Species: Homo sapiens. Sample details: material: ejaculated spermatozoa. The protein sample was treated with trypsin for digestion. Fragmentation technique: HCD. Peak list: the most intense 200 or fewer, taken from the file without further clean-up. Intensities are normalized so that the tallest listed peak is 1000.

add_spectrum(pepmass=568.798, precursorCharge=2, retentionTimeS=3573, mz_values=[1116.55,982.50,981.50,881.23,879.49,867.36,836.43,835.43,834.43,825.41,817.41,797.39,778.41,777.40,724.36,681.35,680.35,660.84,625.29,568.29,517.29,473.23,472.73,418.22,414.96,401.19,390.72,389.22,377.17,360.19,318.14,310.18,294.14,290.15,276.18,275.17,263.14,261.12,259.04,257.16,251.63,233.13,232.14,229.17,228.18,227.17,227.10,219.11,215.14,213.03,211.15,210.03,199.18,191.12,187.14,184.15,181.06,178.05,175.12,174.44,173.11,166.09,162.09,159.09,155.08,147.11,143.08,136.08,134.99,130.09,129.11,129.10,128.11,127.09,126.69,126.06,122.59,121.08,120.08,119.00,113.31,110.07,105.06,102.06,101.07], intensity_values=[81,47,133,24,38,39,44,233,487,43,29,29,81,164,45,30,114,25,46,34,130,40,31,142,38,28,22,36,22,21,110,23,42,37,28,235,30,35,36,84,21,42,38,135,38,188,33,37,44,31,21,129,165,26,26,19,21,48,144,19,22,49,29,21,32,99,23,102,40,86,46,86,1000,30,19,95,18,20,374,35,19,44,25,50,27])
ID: (+42.01)-LFGPYVWGR
How sure: 99%
PTMs: acetylation on the N-terminus; Molecular formula: C57H77N13O12; Calculated monoisotopic mass: 1135.5815 Da; Bond coverage: 8 of 8; Organism: Homo sapiens; Measured neutral mass: 1135.581 Da; Residues the ladder does not order: none
Explained peaks: 175.12 y1 | 232.14 y2 | 418.22 y3 | 517.29 y4 | 680.35 y5 | 777.40 y6 | 834.43 y7 | 981.50 y8 | 360.19 b3 | 401.19 y3-NH3 | 817.41 y7-NH3 | 128.11 a1 | 275.17 a2 | 127.09 GP-CO internal | 155.08 GP internal | 233.13 PY-CO internal | 261.12 PY internal | 263.14 YV internal | 318.14 GPY internal | 120.08 imm. F | 136.08 imm. Y | 159.09 imm. W | 121.08 imm. F 13C | 129.11 a1 13C | 276.18 a2 13C | 681.35 y5 13C | 778.41 y6 13C | 835.43 y7 13C | 836.43 y7 13C2 | 982.50 y8 13C